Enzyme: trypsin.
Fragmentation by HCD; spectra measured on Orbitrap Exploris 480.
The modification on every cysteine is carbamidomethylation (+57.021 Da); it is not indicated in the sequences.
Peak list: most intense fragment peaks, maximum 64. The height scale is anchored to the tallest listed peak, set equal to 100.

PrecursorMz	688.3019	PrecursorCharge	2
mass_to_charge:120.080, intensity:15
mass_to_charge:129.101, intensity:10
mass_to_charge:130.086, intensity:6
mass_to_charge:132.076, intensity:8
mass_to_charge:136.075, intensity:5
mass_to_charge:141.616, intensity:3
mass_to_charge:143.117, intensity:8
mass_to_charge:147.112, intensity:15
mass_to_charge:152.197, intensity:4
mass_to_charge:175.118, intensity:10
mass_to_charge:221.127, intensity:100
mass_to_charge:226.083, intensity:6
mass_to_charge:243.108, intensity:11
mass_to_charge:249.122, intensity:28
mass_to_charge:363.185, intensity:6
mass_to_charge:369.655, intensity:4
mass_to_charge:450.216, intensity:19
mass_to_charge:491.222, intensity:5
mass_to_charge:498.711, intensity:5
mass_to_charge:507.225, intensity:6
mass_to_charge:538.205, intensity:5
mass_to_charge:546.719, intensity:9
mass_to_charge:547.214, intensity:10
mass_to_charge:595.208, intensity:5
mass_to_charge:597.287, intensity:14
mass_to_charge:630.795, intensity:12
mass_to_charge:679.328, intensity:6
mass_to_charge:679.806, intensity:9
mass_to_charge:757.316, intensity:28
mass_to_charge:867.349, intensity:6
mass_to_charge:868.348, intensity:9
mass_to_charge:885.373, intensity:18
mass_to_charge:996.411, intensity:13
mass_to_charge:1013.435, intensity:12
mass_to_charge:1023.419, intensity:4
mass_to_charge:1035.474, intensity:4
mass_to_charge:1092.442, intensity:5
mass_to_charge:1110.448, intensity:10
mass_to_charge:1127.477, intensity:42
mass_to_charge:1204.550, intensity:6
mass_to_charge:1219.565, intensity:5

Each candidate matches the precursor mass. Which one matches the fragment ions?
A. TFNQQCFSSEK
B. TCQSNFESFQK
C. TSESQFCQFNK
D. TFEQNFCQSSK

A = TFNQQCFSSEK.

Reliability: firm
Assigned peaks:
147.112  y(1)
363.185  y(3)
450.216  y(4)
597.287  y(5)
757.316  y(6)
885.373  y(7)
1013.435  y(8)
507.225  y(8)^2
1127.477  y(9)
249.122  b(2)
491.222  b(4)
129.101  y(1)-18
130.086  y(1)-17
868.348  y(7)-17
996.411  y(8)-17
498.711  y(8)-17^2
1110.448  y(9)-17
221.127  a(2)
243.108  int NQ
120.080  Imm-F